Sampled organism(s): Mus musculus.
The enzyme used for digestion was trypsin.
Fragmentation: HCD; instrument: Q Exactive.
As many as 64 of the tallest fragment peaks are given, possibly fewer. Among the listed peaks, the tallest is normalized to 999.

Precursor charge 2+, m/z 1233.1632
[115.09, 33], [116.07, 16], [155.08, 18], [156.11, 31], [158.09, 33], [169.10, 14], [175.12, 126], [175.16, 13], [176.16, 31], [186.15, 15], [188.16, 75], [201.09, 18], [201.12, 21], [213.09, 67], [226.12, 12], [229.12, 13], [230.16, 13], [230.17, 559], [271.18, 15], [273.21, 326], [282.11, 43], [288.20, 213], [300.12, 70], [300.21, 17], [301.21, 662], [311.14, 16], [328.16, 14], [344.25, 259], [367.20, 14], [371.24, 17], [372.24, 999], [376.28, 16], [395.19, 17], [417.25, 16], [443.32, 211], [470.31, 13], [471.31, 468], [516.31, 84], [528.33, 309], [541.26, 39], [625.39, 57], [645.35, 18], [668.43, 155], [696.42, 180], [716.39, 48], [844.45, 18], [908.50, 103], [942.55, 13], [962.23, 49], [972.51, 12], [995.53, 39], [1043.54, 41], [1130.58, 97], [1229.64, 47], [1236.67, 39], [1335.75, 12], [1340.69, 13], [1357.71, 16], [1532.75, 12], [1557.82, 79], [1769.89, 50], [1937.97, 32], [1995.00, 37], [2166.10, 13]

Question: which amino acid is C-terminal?
Arginine, written R.

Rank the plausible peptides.
[+229.1629]-AAVGPAPDSLQVSAQQAEVELR
Est. probability: 99%

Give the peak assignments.
372.24 -> b2, 301.21 -> b1, 230.17 -> intact tag, 471.31 -> b3, 273.21 -> a1, 528.33 -> b4, 344.25 -> a2, 288.20 -> y2, 443.32 -> a3, 696.42 -> b6, 668.43 -> a6, 175.12 -> y1, 908.50 -> b8, 1130.58 -> y10, 516.31 -> y4, 1557.82 -> y14, 300.12 -> internal-PDS, 213.09 -> internal-PD, 625.39 -> b5, 1769.89 -> y16, 716.39 -> y6, 1229.64 -> y11, 282.11 -> internal-PDS-H2O, 1043.54 -> y9, 995.53 -> b9, 1236.67 -> b11, 541.26 -> internal-PDSLQ, 1995.00 -> y19, 158.09 -> y1-NH3, 1937.97 -> y18, 201.12 -> internal-SL, 844.45 -> y7, 155.08 -> internal-GP, 645.35 -> y5, 201.09 -> internal-AE, 417.25 -> y3, 1357.71 -> y12, 271.18 -> y2-NH3, 169.10 -> internal-PA, 328.16 -> internal-AQQ, 1340.69 -> y12-NH3, 229.12 -> internal-EV, 226.12 -> internal-GPA, 1335.75 -> b12, 972.51 -> y8

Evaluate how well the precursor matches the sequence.
The theoretical value, m/z 1233.1635, yields a relative error of -0.2 ppm.

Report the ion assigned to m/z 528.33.
Identity of m/z 528.33: b4 - the first 4 residues (AAVG), charge 1+.

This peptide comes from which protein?
Rab-interacting lysosomal protein (Rilp, Q5ND29), residues 67 to 88.